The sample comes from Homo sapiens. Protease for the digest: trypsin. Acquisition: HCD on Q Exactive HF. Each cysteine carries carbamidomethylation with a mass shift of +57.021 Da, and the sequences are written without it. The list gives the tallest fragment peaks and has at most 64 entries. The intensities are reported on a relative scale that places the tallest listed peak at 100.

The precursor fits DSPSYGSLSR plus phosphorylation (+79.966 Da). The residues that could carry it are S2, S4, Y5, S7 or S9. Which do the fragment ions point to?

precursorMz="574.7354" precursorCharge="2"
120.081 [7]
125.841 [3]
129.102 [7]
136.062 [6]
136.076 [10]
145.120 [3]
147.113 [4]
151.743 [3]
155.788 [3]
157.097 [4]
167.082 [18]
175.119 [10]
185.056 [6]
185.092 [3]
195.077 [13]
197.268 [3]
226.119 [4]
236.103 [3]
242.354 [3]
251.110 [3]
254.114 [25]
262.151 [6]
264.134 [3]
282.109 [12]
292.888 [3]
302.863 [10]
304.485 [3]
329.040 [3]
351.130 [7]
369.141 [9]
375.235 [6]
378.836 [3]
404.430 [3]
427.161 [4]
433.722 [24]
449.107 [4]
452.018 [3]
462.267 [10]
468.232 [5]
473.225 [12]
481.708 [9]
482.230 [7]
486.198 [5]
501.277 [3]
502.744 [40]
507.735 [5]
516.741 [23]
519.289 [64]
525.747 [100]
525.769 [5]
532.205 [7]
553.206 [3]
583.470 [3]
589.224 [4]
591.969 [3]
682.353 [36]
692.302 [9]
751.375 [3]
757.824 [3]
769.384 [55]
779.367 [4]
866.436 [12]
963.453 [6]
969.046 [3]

When tested against y8(2+) at 433.722, y7 at 769.384 and y8 at 866.436, the placement at S2 holds and the placement at S4 does not. When tested against y8(2+) at 433.722, y6 at 682.353 and y7 at 769.384, the placement at S2 holds and the placement at Y5 does not. Placement on S2 fits y5 at 519.289, y6 at 682.353 and y7 at 769.384; placement on S7 does not. S2 carries the modification: DS[+79.9663]PSYGSLSR.

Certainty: 0.99
Identified fragments: 175.119 (y1), 262.151 (y2), 375.235 (y3), 462.267 (y4), 519.289 (y5), 682.353 (y6), 769.384 (y7), 866.436 (y8), 433.722 (y8(2+)), 501.277 (y5-H2O), 751.375 (y7-H2O), 468.232 (y9-H3PO4(2+)), 185.056 (b2-H3PO4), 282.109 (b3-H3PO4), 369.141 (b4-H3PO4), 449.107 (b4-H2O), 532.205 (b5-H3PO4), 589.224 (b6-H3PO4), 525.747 (parent-H3PO4(2+)), 157.097 (int PS-CO), 167.082 (int PS-H2O), 185.092 (int PS), 136.076 (immonium Y)